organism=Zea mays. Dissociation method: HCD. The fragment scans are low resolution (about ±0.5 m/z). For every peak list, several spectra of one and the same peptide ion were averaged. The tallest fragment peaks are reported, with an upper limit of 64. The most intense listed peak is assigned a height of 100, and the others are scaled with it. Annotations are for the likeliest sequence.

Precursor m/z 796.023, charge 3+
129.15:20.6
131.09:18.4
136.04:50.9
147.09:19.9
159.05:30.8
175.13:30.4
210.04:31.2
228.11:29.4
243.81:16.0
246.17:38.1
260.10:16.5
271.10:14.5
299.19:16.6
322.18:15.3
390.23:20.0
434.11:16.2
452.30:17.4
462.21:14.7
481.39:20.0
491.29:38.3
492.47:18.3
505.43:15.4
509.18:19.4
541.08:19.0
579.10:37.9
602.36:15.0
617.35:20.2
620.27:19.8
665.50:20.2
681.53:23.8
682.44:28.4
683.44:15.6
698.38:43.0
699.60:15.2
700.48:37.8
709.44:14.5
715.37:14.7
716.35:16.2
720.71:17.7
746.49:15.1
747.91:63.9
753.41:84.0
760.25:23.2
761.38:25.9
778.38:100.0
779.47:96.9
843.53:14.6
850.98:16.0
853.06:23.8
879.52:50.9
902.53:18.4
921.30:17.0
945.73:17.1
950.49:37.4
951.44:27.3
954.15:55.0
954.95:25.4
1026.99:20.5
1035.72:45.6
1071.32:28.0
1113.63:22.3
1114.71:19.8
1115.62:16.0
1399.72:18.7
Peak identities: {"129.15": "y1-18", "131.09": "a2", "136.04": "Y immonium", "147.09": "y1", "159.05": "b2", "228.11": "b3-18", "246.17": "b3", "299.19": "b4-18", "452.30": "a5", "462.21": "b5-18", "491.29": "y5", "617.35": "y19(3+)", "620.27": "y6", "700.48": "y15(2+)", "761.38": "y8-17", "778.38": "y8", "879.52": "y9", "950.49": "y10", "951.44": "y10 iso1", "954.15": "y20(2+)", "1035.72": "y21(2+)", "1071.32": "y22(2+)", "1113.63": "y11", "1399.72": "y15"}
Candidate: TGSAYGQQGHTGGAYATGTEGTGEK 0.99
PTMs: none | Theoretical neutral mass: 2385.0469 Da | Backbone bonds with an ion: 13 of 24 | Taxon: Zea mays | Stretches of unproven order: T1-G2, Q7-H10, T11-A14, G18-T19, G21-E24